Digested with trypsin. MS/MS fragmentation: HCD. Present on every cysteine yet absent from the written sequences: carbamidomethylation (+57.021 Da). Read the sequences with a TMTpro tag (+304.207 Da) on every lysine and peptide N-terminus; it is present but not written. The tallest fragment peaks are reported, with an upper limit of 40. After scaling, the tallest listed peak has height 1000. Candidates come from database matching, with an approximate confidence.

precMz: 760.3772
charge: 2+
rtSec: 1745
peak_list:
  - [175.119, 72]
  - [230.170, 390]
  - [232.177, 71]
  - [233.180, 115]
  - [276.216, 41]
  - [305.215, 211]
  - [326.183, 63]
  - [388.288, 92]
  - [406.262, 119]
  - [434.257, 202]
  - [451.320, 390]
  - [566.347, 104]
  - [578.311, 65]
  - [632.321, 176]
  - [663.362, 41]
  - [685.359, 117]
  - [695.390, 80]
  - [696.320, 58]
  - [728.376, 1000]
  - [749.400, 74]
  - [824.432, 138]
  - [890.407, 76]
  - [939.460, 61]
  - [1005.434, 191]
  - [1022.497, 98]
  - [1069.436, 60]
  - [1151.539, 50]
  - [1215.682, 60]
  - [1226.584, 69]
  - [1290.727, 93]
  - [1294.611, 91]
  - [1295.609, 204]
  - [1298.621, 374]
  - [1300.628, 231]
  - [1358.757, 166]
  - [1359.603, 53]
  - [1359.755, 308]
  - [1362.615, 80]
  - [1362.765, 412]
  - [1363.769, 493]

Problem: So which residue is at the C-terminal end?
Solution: The residue is lysine (K).

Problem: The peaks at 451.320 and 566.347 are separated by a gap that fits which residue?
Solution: A residue mass of 115.027, that of aspartate (D), matches the observed gap of 115.027.

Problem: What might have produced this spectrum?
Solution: EM[Oxidation]DEEDK
Certainty: 99%

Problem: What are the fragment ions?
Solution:
m/z 305.22: tag ion
m/z 406.26: a1
m/z 434.26: b1
m/z 451.32: y1
m/z 566.35: y2
m/z 632.32: b3-64
m/z 695.39: y3
m/z 696.32: b3
m/z 728.38: precursor-64^2
m/z 824.43: y4
m/z 890.41: b5-64
m/z 939.46: y5
m/z 1005.43: b6-64
m/z 1022.50: y6-64
m/z 1069.44: b6

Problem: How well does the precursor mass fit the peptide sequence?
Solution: By calculation the m/z is 760.3757, which means an error of +1.9 ppm.

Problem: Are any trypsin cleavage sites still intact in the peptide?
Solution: No, none.